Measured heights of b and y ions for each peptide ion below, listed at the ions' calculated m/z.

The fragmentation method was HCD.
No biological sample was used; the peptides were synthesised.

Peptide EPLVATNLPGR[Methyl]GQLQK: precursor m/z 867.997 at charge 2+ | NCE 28
147.113	6 <y1>,
227.103	5 <b2>,
275.171	11 <y2>,
340.187	12 <b3>,
388.255	10 <y3>,
439.255	20 <b4>,
510.292	18 <b5>,
573.336	7 <y5>,
611.340	6 <b6>,
613.354	11 <y11^2+>,
648.873	21 <y12^2+>,
698.407	18 <y13^2+>,
725.383	6 <b7>,
754.949	7 <y14^2+>,
794.944	10 <b15^2+>,
800.474	5 <y7>,
803.475	28 <y15^2+>,
838.467	15 <b8>,
897.526	100 <y8>,
1010.611	20 <y9>,
1124.653	28 <y10>,
1162.658	2 <b11>,
1225.701	43 <y11>,
1296.738	68 <y12>,
1347.738	5 <b13>,
1395.807	15 <y13>,
1460.822	4 <b14>,
1508.891	7 <y14>,
1588.881	2 <b15>

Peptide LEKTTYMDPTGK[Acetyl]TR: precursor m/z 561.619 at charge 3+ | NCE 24
243.134	9 <b2>,
276.167	3 <y2>,
351.201	100 <y6^2+>,
368.697	2 <b6^2+>,
371.229	2 <b3>,
408.714	15 <y7^2+>,
434.218	2 <b7^2+>,
446.272	3 <y3>,
472.277	2 <b4>,
491.731	34 <b8^2+>,
503.294	26 <y4>,
540.258	3 <b9^2+>,
573.324	3 <b5>,
590.781	2 <b10^2+>,
604.341	22 <y5>,
701.394	60 <y6>,
720.861	12 <y12^2+>,
736.388	12 <b6>,
785.383	6 <y13^2+>,
816.421	15 <y7>,
867.428	10 <b7>,
947.461	2 <y8>,
982.455	40 <b8>

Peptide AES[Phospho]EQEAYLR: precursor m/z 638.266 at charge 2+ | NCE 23
175.119	42 <y1>,
201.087	70 <b2>,
288.203	56 <y2>,
368.085	21 <b3>,
390.206	4 <y6^2+>,
451.266	78 <y3>,
497.128	6 <b4>,
522.303	80 <y4>,
538.226	9 <y8^2+>,
602.748	15 <y9^2+>,
625.187	18 <b5>,
651.346	100 <y5>,
754.229	14 <b6>,
779.405	87 <y6>,
825.266	12 <b7>,
908.447	32 <y7>,
988.330	8 <b8>,
1075.446	77 <y8>,
1101.414	7 <b9>

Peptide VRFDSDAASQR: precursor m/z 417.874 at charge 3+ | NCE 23
175.119	5 <y1>,
195.608	6 <y3^2+>,
231.127	11 <y4^2+>,
256.177	4 <b2>,
266.646	7 <y5^2+>,
303.178	8 <y2>,
360.669	15 <b6^2+>,
390.210	100 <y3>,
396.188	12 <b7^2+>,
431.706	3 <b8^2+>,
461.247	61 <y4>,
518.272	9 <b4>,
532.284	20 <y5>,
605.304	11 <b5>,
647.311	3 <y6>,
720.331	59 <b6>,
791.368	41 <b7>,
862.405	5 <b8>

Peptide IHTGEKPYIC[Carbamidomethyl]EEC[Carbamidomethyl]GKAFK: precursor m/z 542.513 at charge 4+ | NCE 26
147.113	2 <y1>,
251.150	23 <b2>,
352.198	3 <b3>,
355.686	3 <y6^2+>,
365.218	1 <y3>,
420.208	2 <y7^2+>,
463.740	1 <b8^2+>,
501.232	10 <y12^3+>,
520.282	1 <b9^2+>,
538.262	100 <b5>,
543.930	1 <y13^3+>,
550.335	3 <y5>,
564.744	6 <y9^2+>,
600.298	1 <b10^2+>,
605.952	8 <y15^3+>,
621.286	4 <y10^2+>,
625.291	2 <b16^3+>,
639.634	61 <y16^3+>,
664.819	3 <b11^2+>,
666.357	2 <b6>,
674.313	2 <b17^3+>,
685.320	4 <y17^3+>,
702.818	2 <y11^2+>,
710.365	3 <y6>,
729.340	2 <b12^2+>,
751.344	8 <y12^2+>,
815.392	1 <y13^2+>,
839.408	2 <y7>,
968.451	1 <y8>

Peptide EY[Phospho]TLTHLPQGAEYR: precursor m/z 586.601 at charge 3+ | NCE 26
175.119	8 <y1>,
338.182	16 <y2>,
373.080	6 <b2>,
410.701	97 <y7^2+>,
413.163	17 <b6^2+>,
467.243	17 <y8^2+>,
469.705	7 <b7^2+>,
474.127	2 <b3>,
535.773	11 <y9^2+>,
538.262	8 <y4>,
595.283	62 <y5>,
642.838	17 <y11^2+>,
693.362	34 <y12^2+>,
723.342	17 <y6>,
814.877	8 <y13^2+>,
820.395	100 <y7>,
825.318	15 <b6>,
933.479	4 <y8>,
938.402	16 <b7>

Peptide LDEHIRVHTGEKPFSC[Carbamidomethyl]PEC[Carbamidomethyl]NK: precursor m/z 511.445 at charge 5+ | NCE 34
131.081	1 <y2^2+>,
147.113	27 <y1>,
229.118	13 <b2>,
261.156	19 <y2>,
324.145	38 <y5^2+>,
334.182	3 <b8^3+>,
382.706	3 <b6^2+>,
404.160	14 <y6^2+>,
421.186	57 <y3>,
432.240	3 <b7^2+>,
472.585	2 <b12^3+>,
495.220	7 <b4>,
500.770	11 <b8^2+>,
550.229	20 <y4>,
551.294	15 <b9^2+>,
553.958	7 <b14^3+>,
569.736	4 <y9^2+>,
579.804	5 <b10^2+>,
582.969	6 <b15^3+>,
636.312	10 <b16^3+>,
644.326	25 <b11^2+>,
647.282	100 <y5>,
687.000	6 <y17^3+>,
708.373	14 <b12^2+>,
726.816	3 <y12^2+>,
732.686	3 <y18^3+>,
756.900	2 <b13^2+>,
764.405	8 <b6>,
777.340	4 <y13^2+>,
807.312	7 <y6>,
863.473	6 <b7>,
894.344	10 <y7>,
1000.532	6 <b8>,
1041.413	3 <y8>,
1138.466	6 <y9>,
1287.644	3 <b11>

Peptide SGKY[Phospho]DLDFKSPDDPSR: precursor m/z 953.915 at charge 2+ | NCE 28
175.119	4 <y1>,
273.156	1 <b3>,
359.204	100 <y3>,
474.231	20 <y4>,
516.185	8 <b4>,
631.212	12 <b5>,
686.310	33 <y6>,
744.296	11 <b6>,
773.342	36 <y7>,
817.840	6 <y13^2+>,
859.323	33 <b7>,
881.888	6 <y14^2+>,
901.437	15 <y8>,
910.399	4 <y15^2+>,
1006.392	12 <b8>,
1048.506	31 <y9>,
1134.487	22 <b9>,
1163.533	17 <y10>,
1221.519	8 <b10>,
1276.617	9 <y11>,
1391.644	5 <y12>,
1433.599	15 <b12>,
1548.625	48 <b13>

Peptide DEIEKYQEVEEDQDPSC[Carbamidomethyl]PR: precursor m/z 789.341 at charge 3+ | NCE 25
175.119	1 <y1>,
245.077	23 <b2>,
272.172	24 <y2>,
308.647	25 <y5^2+>,
358.161	11 <b3>,
366.161	2 <y6^2+>,
430.190	4 <y7^2+>,
432.202	8 <y3>,
487.203	7 <b4>,
518.235	11 <b8^2+>,
519.234	6 <y4>,
567.769	4 <b9^2+>,
615.298	2 <b5>,
616.287	100 <y5>,
616.746	2 <y10^2+>,
632.291	6 <b10^2+>,
696.812	2 <b11^2+>,
731.314	33 <y6>,
754.325	2 <b12^2+>,
778.362	6 <b6>,
859.373	17 <y7>,
875.868	2 <b14^2+>,
876.362	1 <y14^2+>,
906.420	17 <b7>,
940.410	4 <y15^2+>,
974.400	25 <y8>,
1004.931	8 <y16^2+>,
1035.463	29 <b8>,
1061.473	6 <y17^2+>,
1103.442	18 <y9>,
1134.531	27 <b9>,
1232.485	14 <y10>,
1263.574	13 <b10>,
1392.617	5 <b11>,
1507.643	5 <b12>,
1750.729	7 <b14>,
1751.718	2 <y14>